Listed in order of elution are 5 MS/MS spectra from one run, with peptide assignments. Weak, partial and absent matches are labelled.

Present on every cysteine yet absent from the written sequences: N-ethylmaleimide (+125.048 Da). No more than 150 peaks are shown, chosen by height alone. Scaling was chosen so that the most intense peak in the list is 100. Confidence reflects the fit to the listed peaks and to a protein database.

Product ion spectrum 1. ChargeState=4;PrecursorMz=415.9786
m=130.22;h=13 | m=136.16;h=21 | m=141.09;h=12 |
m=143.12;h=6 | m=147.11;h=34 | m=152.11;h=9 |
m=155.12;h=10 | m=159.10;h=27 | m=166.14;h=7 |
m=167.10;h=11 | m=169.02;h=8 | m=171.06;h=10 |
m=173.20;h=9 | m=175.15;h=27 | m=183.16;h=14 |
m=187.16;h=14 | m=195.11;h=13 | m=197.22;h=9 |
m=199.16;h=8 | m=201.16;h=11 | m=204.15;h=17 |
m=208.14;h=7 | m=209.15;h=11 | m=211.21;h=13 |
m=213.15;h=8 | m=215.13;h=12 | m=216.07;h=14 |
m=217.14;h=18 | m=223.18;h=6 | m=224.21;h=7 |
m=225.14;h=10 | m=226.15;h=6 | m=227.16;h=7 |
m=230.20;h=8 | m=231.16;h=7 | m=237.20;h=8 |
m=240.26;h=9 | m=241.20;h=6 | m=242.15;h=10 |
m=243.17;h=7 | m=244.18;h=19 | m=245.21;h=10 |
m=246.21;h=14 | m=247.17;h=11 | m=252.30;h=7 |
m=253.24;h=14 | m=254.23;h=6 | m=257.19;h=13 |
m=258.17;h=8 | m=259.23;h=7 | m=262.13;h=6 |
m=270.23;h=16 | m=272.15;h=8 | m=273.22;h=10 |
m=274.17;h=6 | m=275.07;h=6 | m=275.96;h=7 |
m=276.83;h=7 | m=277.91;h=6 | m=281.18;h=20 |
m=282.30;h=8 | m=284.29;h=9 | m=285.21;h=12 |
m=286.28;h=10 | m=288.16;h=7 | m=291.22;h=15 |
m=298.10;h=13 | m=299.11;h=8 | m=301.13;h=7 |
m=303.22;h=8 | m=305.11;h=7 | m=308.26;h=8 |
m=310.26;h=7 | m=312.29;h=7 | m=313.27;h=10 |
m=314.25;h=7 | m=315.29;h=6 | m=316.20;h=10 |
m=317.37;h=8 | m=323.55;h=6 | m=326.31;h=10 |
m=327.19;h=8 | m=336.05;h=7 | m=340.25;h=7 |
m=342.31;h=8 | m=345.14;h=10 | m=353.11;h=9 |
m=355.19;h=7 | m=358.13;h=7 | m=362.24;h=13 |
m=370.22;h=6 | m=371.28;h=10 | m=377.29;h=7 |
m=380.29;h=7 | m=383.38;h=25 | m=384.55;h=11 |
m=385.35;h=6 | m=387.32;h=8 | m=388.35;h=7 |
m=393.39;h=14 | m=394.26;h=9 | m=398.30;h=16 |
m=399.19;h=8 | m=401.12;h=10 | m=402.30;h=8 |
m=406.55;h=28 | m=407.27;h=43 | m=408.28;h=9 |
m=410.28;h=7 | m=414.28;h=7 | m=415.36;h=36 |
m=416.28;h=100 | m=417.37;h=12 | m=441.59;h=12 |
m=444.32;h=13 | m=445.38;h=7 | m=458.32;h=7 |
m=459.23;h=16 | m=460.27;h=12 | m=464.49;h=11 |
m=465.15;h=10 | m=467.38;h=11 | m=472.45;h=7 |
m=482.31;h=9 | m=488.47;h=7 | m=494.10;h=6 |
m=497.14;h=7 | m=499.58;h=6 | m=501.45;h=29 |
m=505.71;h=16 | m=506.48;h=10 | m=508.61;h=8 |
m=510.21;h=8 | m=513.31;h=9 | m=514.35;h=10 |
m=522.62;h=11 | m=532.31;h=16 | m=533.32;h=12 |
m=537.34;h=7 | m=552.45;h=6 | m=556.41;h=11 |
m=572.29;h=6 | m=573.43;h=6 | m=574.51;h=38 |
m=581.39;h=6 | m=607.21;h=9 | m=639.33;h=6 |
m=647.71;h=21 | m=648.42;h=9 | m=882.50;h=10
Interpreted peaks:
147.11,y1
204.15,y2
291.22,y3
362.24,y4
459.23,y5
572.29,y6
882.50,y9
574.51,y11^2+
383.38,y11^3+
270.23,b2
514.35,b4
242.15,a2
326.31,b5^2+ or y7-18^2+
Best match: [+42.0106]-VQPFHQGRPLPASGK
Posterior probability: 0.80

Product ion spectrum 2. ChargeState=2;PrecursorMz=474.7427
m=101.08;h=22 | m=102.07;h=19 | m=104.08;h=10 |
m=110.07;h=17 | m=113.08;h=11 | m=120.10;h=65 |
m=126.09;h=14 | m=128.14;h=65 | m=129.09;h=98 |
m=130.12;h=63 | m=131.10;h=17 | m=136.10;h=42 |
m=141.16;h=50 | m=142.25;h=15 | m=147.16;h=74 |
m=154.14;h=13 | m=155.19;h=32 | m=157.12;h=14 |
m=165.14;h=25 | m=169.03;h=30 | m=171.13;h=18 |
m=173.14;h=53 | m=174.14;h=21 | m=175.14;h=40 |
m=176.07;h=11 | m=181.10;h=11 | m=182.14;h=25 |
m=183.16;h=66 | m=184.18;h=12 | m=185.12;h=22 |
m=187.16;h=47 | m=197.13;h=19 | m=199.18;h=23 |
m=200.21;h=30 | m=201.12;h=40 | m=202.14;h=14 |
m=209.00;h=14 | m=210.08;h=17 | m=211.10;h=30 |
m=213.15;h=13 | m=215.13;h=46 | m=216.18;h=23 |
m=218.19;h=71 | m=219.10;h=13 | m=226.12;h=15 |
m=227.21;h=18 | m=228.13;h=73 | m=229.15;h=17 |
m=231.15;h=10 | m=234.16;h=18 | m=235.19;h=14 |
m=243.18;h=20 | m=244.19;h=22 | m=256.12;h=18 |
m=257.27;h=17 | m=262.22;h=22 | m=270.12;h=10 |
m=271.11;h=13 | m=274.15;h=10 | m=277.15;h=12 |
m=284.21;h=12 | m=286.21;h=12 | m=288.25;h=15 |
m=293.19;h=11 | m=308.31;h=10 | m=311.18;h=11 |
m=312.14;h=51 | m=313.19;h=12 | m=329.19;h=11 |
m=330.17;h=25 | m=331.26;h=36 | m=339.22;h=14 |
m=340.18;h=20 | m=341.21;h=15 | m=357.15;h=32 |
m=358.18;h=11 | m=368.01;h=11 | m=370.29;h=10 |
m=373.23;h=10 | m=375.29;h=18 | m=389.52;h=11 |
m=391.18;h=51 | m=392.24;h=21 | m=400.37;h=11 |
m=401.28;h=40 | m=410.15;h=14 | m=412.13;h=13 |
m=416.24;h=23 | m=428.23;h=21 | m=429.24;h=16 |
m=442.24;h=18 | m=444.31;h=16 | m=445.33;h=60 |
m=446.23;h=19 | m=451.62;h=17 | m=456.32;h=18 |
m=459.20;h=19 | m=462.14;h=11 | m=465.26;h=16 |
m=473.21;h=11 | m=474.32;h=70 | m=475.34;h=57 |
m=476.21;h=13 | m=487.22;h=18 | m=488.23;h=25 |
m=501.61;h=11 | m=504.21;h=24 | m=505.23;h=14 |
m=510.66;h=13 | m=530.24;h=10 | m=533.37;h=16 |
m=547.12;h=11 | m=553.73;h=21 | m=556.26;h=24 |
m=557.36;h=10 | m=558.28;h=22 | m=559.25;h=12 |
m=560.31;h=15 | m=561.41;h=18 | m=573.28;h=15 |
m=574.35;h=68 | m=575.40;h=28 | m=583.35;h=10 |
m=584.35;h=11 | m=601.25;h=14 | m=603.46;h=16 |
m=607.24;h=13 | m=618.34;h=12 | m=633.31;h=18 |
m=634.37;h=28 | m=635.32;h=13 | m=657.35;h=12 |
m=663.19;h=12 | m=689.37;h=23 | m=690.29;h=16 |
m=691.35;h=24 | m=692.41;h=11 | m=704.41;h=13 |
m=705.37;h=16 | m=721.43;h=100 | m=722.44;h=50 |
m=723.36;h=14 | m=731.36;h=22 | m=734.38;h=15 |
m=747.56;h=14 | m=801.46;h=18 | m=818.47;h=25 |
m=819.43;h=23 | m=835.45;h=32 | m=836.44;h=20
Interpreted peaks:
147.16,y1
218.19,y2
331.26,y3
445.33,y4
574.35,y5
721.43,y6
835.45,y7
228.13,b2
375.29,b3
504.21,b4
618.34,b5
731.36,b6
129.09,y1-18
210.08,b2-18
211.10,b2-17
357.15,b3-18
487.22,b4-17
601.25,b5-17
200.21,y2-18 or a2
120.10,F immonium
446.23,y4 13C
575.40,y5 13C
722.44,y6 13C
836.44,y7 13C
Best match: [+42.0106]-ANFENLAK
Posterior probability: 0.85
Mass error: -0.4 ppm
Share of listed intensity explained: 28%

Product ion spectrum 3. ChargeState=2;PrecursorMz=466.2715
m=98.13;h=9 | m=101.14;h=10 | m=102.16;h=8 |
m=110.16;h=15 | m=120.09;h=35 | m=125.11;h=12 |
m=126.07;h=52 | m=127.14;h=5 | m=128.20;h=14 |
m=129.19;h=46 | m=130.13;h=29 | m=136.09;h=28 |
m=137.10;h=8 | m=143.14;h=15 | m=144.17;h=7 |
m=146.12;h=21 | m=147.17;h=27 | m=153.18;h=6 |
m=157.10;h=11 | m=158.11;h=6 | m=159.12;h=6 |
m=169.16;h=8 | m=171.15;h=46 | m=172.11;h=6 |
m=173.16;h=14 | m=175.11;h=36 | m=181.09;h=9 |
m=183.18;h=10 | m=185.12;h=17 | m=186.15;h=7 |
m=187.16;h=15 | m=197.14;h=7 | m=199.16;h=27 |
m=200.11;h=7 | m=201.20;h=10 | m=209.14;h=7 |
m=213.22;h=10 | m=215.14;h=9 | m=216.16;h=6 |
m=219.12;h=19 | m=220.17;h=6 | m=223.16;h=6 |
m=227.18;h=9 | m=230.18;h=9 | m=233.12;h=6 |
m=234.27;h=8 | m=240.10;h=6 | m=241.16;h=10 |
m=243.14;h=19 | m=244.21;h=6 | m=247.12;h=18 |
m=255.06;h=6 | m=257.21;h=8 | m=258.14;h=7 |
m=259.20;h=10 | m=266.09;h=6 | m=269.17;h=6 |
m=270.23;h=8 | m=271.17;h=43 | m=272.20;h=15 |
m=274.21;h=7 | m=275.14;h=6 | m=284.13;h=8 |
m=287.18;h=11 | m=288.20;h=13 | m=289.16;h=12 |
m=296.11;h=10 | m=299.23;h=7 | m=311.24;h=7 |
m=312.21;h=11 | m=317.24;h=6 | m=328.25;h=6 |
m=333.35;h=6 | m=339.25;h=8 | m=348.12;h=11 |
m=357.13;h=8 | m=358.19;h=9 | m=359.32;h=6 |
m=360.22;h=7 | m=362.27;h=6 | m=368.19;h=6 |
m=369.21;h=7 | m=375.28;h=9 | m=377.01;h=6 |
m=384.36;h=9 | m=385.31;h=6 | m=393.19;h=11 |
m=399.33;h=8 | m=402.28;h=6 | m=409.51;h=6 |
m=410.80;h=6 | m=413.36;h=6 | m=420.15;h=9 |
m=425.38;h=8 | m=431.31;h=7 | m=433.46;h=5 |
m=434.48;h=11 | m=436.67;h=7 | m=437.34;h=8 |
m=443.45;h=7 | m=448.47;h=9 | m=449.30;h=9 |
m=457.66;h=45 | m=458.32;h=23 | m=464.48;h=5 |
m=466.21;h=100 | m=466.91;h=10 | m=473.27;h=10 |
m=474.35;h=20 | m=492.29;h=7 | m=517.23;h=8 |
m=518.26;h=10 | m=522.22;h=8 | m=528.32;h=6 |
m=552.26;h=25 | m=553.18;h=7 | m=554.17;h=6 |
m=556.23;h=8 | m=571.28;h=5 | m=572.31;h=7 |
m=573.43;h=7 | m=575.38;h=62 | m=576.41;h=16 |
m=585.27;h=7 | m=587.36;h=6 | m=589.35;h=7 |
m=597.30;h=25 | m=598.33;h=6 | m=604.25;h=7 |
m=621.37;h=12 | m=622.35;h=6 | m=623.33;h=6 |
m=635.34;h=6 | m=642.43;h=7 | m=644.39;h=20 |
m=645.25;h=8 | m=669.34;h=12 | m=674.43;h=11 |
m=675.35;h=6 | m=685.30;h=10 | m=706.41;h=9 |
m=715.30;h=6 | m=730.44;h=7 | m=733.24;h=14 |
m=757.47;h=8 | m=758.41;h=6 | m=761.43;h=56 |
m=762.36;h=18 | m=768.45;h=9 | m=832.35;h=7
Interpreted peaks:
175.11,y1
288.20,y2
474.35,y4
575.38,y5
761.43,y6
171.15,b1
458.32,b3
644.39,b5
757.47,b6
157.10,y1-18
270.23,y2-18
339.25,b2-18
528.32,b4-17
143.14,a1
457.66,p-18^2+
159.12,W immonium
576.41,y5 13C
645.25,b5 13C
762.36,y6 13C
Best match: [+42.0106]-KWTSVIR
Posterior probability: 0.85
Mass error: -0.3 ppm
Share of listed intensity explained: 23%

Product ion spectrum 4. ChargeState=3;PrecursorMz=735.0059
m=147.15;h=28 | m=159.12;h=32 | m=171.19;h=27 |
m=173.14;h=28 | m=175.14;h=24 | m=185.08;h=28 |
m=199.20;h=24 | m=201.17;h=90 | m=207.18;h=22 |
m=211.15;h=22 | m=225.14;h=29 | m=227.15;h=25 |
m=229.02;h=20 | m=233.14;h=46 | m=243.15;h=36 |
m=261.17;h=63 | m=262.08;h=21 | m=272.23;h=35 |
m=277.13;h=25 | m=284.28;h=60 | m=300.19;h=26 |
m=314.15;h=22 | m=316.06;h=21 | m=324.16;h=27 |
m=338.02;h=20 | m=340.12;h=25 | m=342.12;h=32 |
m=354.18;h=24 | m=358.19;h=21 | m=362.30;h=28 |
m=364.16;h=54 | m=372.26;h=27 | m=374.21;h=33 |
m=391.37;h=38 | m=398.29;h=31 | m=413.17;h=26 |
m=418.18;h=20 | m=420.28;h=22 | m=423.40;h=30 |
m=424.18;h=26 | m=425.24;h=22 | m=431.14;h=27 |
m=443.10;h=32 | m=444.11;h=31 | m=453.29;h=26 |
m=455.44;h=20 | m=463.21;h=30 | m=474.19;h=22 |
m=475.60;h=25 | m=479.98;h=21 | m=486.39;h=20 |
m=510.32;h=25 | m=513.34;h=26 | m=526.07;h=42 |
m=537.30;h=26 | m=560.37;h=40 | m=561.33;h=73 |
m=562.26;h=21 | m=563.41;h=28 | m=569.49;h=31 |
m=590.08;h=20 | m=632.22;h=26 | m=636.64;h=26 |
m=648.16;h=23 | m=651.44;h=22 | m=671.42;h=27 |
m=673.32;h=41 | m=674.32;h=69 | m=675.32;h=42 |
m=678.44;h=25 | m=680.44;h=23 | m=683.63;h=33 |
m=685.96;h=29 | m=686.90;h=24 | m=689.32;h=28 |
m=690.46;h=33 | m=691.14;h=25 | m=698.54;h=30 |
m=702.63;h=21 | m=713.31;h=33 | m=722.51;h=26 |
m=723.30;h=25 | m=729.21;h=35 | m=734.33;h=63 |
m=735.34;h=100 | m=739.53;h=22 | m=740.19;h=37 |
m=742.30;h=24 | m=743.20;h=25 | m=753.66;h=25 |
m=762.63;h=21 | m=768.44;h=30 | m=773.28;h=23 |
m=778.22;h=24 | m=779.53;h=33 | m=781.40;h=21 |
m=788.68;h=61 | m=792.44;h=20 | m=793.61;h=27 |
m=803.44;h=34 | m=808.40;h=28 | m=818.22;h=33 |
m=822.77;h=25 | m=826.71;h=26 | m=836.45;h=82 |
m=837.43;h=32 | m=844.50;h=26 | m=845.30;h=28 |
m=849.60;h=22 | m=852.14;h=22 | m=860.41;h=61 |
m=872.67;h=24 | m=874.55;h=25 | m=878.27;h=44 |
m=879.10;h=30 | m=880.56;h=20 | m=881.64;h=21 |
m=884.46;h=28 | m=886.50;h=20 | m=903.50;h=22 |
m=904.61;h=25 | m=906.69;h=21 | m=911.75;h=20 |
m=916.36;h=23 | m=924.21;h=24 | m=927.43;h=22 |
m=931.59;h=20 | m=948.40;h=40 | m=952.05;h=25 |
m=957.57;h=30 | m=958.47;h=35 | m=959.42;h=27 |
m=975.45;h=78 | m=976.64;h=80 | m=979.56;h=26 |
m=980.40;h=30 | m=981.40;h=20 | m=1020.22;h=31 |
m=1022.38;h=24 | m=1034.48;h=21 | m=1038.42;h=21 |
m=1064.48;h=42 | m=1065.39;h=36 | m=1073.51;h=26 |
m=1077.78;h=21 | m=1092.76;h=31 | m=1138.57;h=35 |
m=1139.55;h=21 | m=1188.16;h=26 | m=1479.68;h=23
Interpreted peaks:
147.15,y1
284.28,y2
398.29,y3
561.33,y4
674.32,y5
803.44,y6
860.41,y7
975.45,y8
1138.57,y9
1479.68,y11
1020.22,y15^2+
261.17,b2
537.30,b4
836.45,b6
1064.48,b7
243.15,b2-18
233.14,a2
159.12,W immonium
562.26,y4 13C
837.43,b6 13C
1139.55,y9 13C
Best match: YPYLWLCYN[+0.9840]GEIYNHK via the M+1 peak
Posterior probability: 0.90
Share of listed intensity explained: 20%

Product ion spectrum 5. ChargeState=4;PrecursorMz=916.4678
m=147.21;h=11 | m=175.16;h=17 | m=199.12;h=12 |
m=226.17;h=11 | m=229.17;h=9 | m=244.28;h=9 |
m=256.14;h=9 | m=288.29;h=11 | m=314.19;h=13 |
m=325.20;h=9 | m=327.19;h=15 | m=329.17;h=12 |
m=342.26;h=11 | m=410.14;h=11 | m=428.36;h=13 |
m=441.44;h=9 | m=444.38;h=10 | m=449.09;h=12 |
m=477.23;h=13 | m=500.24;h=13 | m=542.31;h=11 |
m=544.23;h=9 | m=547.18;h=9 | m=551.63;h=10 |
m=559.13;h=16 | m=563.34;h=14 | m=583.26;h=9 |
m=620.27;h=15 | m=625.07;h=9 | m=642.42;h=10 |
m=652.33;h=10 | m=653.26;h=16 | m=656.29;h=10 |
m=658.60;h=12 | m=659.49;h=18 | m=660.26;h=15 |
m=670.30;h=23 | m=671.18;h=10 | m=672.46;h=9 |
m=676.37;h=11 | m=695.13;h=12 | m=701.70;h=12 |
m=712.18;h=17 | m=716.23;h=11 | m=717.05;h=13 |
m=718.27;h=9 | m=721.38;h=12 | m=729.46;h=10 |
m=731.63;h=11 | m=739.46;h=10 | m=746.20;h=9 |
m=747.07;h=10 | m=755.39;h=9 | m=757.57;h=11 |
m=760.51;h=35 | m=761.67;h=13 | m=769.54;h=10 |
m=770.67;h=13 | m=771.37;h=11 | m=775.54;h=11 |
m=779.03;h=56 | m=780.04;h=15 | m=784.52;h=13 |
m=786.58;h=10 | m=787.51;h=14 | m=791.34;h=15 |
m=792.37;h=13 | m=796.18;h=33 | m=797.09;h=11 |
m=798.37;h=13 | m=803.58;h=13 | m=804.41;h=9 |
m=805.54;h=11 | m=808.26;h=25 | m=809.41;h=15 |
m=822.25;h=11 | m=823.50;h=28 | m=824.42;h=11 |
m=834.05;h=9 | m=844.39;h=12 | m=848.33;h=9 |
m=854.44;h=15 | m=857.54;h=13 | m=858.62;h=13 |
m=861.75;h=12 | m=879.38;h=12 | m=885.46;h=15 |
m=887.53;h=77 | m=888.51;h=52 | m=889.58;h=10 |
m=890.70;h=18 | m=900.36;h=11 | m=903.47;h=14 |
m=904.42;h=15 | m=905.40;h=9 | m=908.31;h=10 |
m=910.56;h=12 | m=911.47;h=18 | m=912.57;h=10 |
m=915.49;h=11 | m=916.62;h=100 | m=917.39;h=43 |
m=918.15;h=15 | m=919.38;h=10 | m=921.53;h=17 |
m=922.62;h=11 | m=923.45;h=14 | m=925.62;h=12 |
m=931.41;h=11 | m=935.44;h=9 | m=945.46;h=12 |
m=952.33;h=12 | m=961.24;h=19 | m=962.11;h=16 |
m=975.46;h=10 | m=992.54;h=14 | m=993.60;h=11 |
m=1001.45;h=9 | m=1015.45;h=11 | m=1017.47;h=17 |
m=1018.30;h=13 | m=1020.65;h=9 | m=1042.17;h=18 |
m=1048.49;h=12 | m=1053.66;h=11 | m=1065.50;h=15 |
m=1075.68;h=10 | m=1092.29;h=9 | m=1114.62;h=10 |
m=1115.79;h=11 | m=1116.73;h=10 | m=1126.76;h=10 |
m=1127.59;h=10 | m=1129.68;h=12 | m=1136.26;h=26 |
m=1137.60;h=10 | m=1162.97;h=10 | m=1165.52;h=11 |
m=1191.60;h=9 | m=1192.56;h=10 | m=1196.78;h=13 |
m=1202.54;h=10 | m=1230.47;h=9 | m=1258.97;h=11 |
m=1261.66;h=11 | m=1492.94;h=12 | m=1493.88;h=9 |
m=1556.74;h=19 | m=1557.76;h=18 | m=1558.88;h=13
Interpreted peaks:
175.16,y1
288.29,y2
563.34,y4
676.37,y5
887.53,y7
1129.68,y9
1556.74,y13
779.03,y13^2+
808.26,b7
921.53,b8
992.54,b9
1191.60,b11
760.51,b15^2+
796.18,b16^2+
1053.66,b21^2+
329.17,b3-18
791.34,b7-17
903.47,b8-18
904.42,b8-17
975.46,b9-17
809.41,b7 13C
888.51,y7 13C
905.40,b8-17 13C
922.62,b8 13C
993.60,b9 13C
1557.76,y13 13C
Best match: MSQYANLLAAQGSIAAALAFLPDNTNQPNIM[+15.9949]QLR via the M+1 peak
Posterior probability: 0.90
Share of listed intensity explained: 25%

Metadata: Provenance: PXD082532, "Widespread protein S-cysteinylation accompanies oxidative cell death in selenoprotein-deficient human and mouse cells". Species listed for the study: Homo sapiens and Mus musculus. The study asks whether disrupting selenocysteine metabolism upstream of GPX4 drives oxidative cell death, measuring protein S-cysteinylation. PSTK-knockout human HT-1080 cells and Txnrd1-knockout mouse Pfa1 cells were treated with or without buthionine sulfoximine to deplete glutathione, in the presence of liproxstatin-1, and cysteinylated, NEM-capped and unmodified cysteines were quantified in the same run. Experimental condition: extract: in-gel tryptic digest. For digestion, trypsin was used. Acquisition: HCD on Orbitrap Fusion Lumos. Low-resolution MS/MS; allow 0.5 m/z on fragment masses.